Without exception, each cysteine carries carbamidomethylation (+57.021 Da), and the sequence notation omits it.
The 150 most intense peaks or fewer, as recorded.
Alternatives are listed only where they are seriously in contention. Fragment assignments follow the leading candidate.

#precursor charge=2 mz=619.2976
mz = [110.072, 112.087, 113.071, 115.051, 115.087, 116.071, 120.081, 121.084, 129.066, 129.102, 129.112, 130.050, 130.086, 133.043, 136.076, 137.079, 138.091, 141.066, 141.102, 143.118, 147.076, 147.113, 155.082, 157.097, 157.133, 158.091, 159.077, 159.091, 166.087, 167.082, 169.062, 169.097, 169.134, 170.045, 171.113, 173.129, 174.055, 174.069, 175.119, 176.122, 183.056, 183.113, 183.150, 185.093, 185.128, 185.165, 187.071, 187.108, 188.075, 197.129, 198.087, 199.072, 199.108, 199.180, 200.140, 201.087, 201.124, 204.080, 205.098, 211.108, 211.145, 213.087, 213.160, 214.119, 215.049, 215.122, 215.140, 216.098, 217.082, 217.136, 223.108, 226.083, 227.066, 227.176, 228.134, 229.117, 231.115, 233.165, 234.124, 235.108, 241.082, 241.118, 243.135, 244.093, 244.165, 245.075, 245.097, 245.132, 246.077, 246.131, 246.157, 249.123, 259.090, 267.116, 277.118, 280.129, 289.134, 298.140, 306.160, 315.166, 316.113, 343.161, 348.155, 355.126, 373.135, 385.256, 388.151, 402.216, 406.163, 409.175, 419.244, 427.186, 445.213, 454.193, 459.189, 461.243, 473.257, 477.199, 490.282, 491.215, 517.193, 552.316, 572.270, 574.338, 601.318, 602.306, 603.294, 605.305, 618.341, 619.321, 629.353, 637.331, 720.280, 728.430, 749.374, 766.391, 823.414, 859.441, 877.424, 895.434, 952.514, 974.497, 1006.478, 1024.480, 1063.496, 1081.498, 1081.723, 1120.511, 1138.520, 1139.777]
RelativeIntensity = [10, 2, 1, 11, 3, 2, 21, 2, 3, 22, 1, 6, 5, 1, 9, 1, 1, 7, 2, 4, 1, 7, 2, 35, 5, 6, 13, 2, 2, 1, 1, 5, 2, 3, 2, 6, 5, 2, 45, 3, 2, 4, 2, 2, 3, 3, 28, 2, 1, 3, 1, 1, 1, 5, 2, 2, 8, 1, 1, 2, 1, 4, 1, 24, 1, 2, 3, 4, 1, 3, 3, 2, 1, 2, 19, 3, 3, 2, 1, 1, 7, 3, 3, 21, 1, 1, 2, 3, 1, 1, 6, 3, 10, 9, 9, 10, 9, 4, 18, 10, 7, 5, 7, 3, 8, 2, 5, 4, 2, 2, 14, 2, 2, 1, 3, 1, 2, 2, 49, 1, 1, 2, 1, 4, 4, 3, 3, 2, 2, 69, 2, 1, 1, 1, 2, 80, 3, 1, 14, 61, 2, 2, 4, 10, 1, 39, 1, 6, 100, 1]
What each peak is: y10 (1138.520), y6 (766.391), y7 (895.434), y4 (490.282), y1 (175.119), y9 (1081.498), b2 (157.097), internal-GE (187.071), b3 (214.119), a2 (129.102), internal-GGE (244.093), imm F (120.081), y2 (306.160), y7-H2O (877.424), y3 (419.244), internal-GE-CO (159.077), internal-GG (115.051), y8 (1024.480), a4 (315.166), internal-EF (277.118), y2-NH3 (289.134), internal-GGEE (373.135), internal-GEE (316.113), internal-FEA (348.155), y10-H2O (1120.511), y1-NH3 (158.091), b4 (343.161), internal-AL-CO (157.133), internal-EEF-H2O (388.151), y5-H2O (601.318), y3-NH3 (402.216), internal-AL (185.128), internal-EF-CO (249.123), internal-LM-CO (217.136), y1 13C (176.122), internal-LM (245.132), imm R-NH3 (112.087), internal-EEF (406.163), internal-EA (201.087), internal-EALM (445.213), y4-NH3 (473.257), imm F 13C (121.084), internal-EFEA (477.199), internal-GGE-H2O (226.083), internal-GGE 13C (245.097), b3 13C (215.122), internal-FEAL (461.243), b5-H2O (454.193), internal-GE 13C (188.075), imm R (129.112), internal-GE-H2O (169.062)
Likeliest peptide: VGGEEFEALMR
Estimated probability: 0.99
Modifications: none; Formula: C53H84N14O18S; Matched intensity: 67%; Cleavages seen: 9 of 10; Neutral mass: 1236.581 Da; Order not shown by the fragments: F6-E7

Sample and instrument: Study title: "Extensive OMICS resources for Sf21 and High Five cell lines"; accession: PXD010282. Species listed for the study: Spodoptera frugiperda and Trichoplusia ni. Sample details: strain: Sf21; material: cells; extract: tryptic peptides, high pH reversed-phase prefractionated; method: MaxQuant Andromeda peak list, HCD FTMS. Protease used: trypsin. The software merged each recognised isotope cluster into one peak at charge 1.